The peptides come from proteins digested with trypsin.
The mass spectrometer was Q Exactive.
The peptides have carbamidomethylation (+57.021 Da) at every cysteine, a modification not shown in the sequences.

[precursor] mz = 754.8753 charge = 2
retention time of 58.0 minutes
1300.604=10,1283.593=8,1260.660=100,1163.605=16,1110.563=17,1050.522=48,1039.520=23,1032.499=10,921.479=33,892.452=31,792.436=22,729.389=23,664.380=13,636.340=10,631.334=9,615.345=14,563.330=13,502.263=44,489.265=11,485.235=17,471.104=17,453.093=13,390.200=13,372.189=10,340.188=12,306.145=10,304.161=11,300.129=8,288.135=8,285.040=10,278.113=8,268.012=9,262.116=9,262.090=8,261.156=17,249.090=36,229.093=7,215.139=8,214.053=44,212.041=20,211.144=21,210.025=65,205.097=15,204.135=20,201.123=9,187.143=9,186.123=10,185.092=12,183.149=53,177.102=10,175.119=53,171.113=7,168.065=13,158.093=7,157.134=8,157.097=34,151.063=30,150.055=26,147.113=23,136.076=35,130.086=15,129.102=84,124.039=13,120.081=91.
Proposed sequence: TM(+15.99)PLEEQTGFAIR
Assignment confidence: 0.99
Could also be: nothing close
Modified residues: oxidation on M2
Molecular formula: C65H105N17O22S
Calculated mass: 1507.7341 Da
Matched intensity: 33%
Cleavages seen: 8 of 12
Measured neutral mass: 1507.736 Da
Specificity: one end was not made by the enzyme
Order not shown by the fragments: T1-M2, G9-I12
Marked peaks:
y1	175.119
y5	563.330
y6	664.380
y7	792.436
y8	921.479
y9	1050.522
y10	1163.605
y11	1260.660
b2	249.090
y1-NH3	158.093
b2-CH4SO	185.092
internal-TGF-H2O	288.135
internal-TGF	306.145
internal-PLE	340.188
imm(F)	120.081